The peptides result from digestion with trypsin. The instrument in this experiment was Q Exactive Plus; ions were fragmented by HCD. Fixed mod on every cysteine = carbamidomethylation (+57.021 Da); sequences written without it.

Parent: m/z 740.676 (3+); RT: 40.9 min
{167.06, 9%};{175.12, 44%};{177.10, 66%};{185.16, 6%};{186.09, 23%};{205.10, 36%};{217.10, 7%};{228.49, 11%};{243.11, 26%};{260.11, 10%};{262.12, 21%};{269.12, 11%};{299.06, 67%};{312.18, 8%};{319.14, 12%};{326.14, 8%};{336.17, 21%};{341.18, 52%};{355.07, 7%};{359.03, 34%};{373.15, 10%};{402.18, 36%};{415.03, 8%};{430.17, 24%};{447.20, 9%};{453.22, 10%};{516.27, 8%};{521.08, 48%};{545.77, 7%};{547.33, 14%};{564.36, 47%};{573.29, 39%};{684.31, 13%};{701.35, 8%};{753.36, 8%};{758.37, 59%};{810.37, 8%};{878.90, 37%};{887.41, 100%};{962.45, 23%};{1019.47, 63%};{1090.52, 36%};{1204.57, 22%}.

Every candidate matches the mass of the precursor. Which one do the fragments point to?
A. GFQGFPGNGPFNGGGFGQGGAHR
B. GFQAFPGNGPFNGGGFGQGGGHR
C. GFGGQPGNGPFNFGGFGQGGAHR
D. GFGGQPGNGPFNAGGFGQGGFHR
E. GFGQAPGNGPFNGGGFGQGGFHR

D; GFGGQPGNGPFNAGGFGQGGFHR.

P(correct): 99%
Peak assignments: 175.12 = y1, 312.18 = y2, 516.27 = y4, 573.29 = y5, 701.35 = y6, 758.37 = y7, 453.22 = y8²⁺, 962.45 = y9, 1019.47 = y10, 1090.52 = y11, 545.77 = y11²⁺, 1204.57 = y12, 753.36 = y15²⁺, 810.37 = y16²⁺, 887.41 = y18²⁺, 205.10 = b2, 262.12 = b3, 319.14 = b4, 447.20 = b5, 684.31 = y6-NH3, 878.90 = y18-NH3²⁺, 430.17 = b5-NH3, 177.10 = a2, 186.09 = int. GQ, 243.11 = int. GGQ, 269.12 = int. PGN, 326.14 = int. PGNG